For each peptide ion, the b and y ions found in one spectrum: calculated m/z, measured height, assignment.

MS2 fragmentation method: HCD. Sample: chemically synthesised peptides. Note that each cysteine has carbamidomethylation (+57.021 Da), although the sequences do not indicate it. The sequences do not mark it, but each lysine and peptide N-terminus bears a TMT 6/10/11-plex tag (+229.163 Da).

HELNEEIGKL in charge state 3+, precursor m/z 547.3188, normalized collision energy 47
132.102 [3] (y1)
184.118 [8] (b1++)
248.639 [24] (b2++)
305.182 [14] (b3++)
362.203 [25] (b4++)
367.229 [87] (b1)
426.724 [7] (b5++)
489.360 [14] (y2)
496.272 [100] (b2)
546.381 [77] (y3)
609.356 [25] (b3)
659.465 [19] (y4)
723.399 [20] (b4)
788.508 [3] (y5)
852.441 [8] (b5)
981.484 [2] (b6)

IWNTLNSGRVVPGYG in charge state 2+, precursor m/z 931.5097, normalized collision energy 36
239.103 [16] (y2)
296.124 [7] (y3)
343.254 [100] (b1)
393.177 [55] (y4)
492.245 [6] (y5)
529.334 [25] (b2)
610.325 [2] (y12++)
636.357 [48] (b9++)
643.377 [26] (b3)
685.891 [17] (b10++)
735.425 [25] (b11++)
744.424 [18] (b4)
747.415 [4] (y7)
804.436 [7] (y8)
812.462 [9] (b13++)
857.508 [19] (b5)
891.468 [11] (y9)
893.994 [4] (b14++)
971.551 [13] (b6)
1005.511 [17] (y10)
1058.583 [6] (b7)
1115.605 [5] (b8)
1118.595 [14] (y11)
1219.643 [14] (y12)
1271.706 [3] (b9)
1333.686 [25] (y13)
1469.843 [5] (b11)
1519.765 [44] (y14)

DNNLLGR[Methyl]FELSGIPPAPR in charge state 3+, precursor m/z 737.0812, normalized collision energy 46
172.108 [24] (y3++)
175.119 [48] (y1)
220.634 [4] (y4++)
269.161 [7] (y5++)
272.172 [47] (y2)
343.209 [8] (y3)
345.197 [43] (b1)
440.262 [36] (y4)
454.272 [4] (y9++)
459.240 [33] (b2)
513.798 [6] (b7++)
537.314 [92] (y5)
573.283 [100] (b3)
587.333 [3] (b8++)
650.398 [7] (y6)
651.854 [22] (b9++)
686.367 [59] (b4)
707.420 [14] (y7)
751.912 [20] (b11++)
780.423 [46] (b12++)
794.452 [19] (y8)
799.451 [28] (b5)
836.965 [6] (b13++)
856.473 [17] (b6)
907.536 [16] (y9)
933.023 [3] (y17++)
1036.579 [12] (y10)
1302.700 [4] (b9)
1559.838 [4] (b12)

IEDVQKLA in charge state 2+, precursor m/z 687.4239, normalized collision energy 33
343.254 [38] (b1)
472.297 [23] (b2)
560.397 [14] (y3)
586.358 [73] (b6++)
587.324 [81] (b3)
642.900 [100] (b7++)
686.392 [17] (b4)
787.524 [51] (y5)
814.451 [12] (b5)
902.551 [16] (y6)
1031.593 [27] (y7)

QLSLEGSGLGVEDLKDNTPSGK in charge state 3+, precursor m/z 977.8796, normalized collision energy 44
358.229 [100] (b1)
376.276 [55] (y1)
433.297 [23] (y2)
471.313 [46] (b2)
520.329 [11] (y3)
558.345 [47] (b3)
617.382 [59] (y4)
671.429 [10] (b4)
718.430 [12] (y5)
800.472 [18] (b5)
832.473 [10] (y6)
857.493 [7] (b6)
944.525 [14] (b7)
1001.547 [14] (b8)
1114.631 [8] (b9)
1171.652 [10] (b10)

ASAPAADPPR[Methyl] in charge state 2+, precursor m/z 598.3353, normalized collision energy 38
189.135 [25] (y1)
286.187 [1] (y2)
301.207 [7] (b1)
383.240 [100] (y3)
388.239 [11] (b2)
459.276 [20] (b3)
627.366 [3] (b5)
698.403 [3] (b6)
737.394 [1] (y7)
813.430 [44] (b7)

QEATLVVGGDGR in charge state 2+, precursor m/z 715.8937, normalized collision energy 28
175.119 [8] (y1)
232.140 [100] (y2)
347.167 [6] (y3)
358.229 [12] (b1)
461.210 [5] (y5)
487.271 [13] (b2)
558.308 [7] (b3)
560.279 [5] (y6)
659.347 [12] (y7)
772.431 [18] (y8)
871.509 [18] (b6)
873.479 [4] (y9)
944.516 [7] (y10)
970.577 [11] (b7)
1027.599 [3] (b8)
1073.559 [6] (y11)
1084.620 [2] (b9)
1199.647 [24] (b10)
1256.668 [2] (b11)

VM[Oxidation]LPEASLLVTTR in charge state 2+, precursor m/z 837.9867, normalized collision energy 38
175.119 [50] (y1)
276.167 [11] (y2)
329.239 [100] (b1)
377.214 [12] (y3)
476.283 [43] (y4)
589.367 [26] (y5)
702.451 [7] (y6)
789.483 [7] (y7)
815.453 [4] (b5)
860.520 [25] (y8)
886.491 [3] (b6)
973.523 [9] (b7)
989.563 [4] (y9)
1086.615 [68] (y10)
1199.699 [15] (y11)

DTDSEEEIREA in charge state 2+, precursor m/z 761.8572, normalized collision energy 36
219.098 [3] (y2)
345.197 [46] (b1)
375.199 [11] (y3)
446.245 [11] (b2)
488.283 [100] (y4)
561.272 [94] (b3)
617.325 [25] (y5)
648.304 [16] (b4)
652.812 [46] (b9++)
717.333 [19] (b10++)
746.368 [23] (y6)
777.346 [48] (b5)
875.411 [6] (y7)
906.389 [59] (b6)
962.443 [78] (y8)
1035.432 [91] (b7)
1077.469 [8] (y9)
1148.516 [12] (b8)
1178.517 [35] (y10)

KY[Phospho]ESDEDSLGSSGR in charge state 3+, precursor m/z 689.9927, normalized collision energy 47
136.073 [7] (imm. Y)
175.119 [49] (y1)
232.140 [13] (y2)
294.218 [7] (b1++)
319.172 [12] (y3)
406.204 [10] (y4)
415.733 [4] (b2++)
463.226 [33] (y5)
480.254 [10] (b3++)
523.770 [2] (b4++)
576.310 [13] (y6)
581.283 [37] (b5++)
587.428 [4] (b1)
645.805 [10] (b6++)
663.342 [100] (y7)
703.318 [33] (b7++)
746.834 [7] (b8++)
778.369 [13] (y8)
907.412 [24] (y9)
947.430 [2] (b13++)
1022.439 [4] (y10)
1109.471 [9] (y11)
1238.513 [4] (y12)